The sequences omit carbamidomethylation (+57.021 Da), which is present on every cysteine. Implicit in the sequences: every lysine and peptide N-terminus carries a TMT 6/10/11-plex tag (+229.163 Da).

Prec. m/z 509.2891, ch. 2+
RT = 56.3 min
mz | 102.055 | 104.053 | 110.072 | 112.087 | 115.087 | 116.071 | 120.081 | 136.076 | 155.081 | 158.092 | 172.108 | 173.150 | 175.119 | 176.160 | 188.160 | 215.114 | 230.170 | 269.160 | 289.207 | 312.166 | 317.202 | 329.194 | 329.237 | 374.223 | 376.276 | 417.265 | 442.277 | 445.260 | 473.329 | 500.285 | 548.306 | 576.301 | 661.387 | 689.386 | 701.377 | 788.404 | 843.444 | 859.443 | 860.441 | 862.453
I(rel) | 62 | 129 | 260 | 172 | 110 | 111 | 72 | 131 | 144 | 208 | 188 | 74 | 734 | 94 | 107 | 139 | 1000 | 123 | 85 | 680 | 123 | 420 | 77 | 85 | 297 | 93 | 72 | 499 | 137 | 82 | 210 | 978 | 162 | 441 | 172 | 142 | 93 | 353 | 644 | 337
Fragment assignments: 175.119 (y1), 329.194 (y3), 442.277 (y4), 701.377 (y7), 317.202 (b1), 374.223 (b2), 445.260 (b3), 576.301 (b4), 689.386 (b5), 158.092 (y1-NH3), 215.114 (y2-NH3), 312.166 (y3-NH3), 289.207 (a1), 417.265 (a3), 548.306 (a4), 661.387 (a5), 500.285 (precursor-H2O(2+)), 155.081 (int(PG)), 104.053 (Imm-M), 112.087 (Imm-R-NH3), 230.170 (whole tag)
Suggested sequence: SGAMIPGR
Confidence: 99%
Mods: only the fixed ones
Formula: C40[13C]4H77N12[15N]O12S
Calculated monoisotopic mass: 1016.5640 Da
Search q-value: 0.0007
Protein: Alpha-1-B glycoprotein (A1BG, A0A8I3MIF9)
Position in protein: 508-515
Species: Canis lupus

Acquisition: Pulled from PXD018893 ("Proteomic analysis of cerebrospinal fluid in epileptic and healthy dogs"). The sample analysed here came from Canis lupus familiaris. Sample conditions: material: cerebrospinal fluid. Peptides were generated by digestion with trypsin. Acquisition was done on Q Exactive Plus.